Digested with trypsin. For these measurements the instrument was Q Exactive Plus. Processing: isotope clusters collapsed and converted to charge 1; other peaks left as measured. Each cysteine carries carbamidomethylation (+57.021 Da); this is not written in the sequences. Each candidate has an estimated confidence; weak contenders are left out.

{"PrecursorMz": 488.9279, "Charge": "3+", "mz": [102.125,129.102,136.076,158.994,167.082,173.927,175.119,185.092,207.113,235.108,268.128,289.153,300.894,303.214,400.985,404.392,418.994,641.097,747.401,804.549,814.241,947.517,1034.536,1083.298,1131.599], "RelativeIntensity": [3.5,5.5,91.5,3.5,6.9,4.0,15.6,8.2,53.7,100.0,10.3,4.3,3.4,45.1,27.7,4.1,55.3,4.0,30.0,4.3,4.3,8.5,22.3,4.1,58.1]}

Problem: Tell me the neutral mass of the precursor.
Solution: The neutral mass is 1463.762 Da, from (m/z − 1.00728) × 3.

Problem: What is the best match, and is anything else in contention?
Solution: YAVPSTVSEIDKR (prob. 0.99)

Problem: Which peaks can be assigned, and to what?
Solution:
136.076,imm(Y)
167.082,internal PS-H2O
175.119,y1
185.092,internal PS
207.113,a2
235.108,b2
303.214,y2
747.401,y6
947.517,y8
1131.599,y10

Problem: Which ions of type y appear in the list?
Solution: y1, y2, y6, y8 and y10.

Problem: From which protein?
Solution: Uncharacterized protein (NVIE_012190, A0A060HQL6), residues 141 to 153.

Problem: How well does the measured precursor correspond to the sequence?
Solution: A theoretical m/z of 488.9279 puts the error at -0.1 ppm.

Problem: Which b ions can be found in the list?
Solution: b2.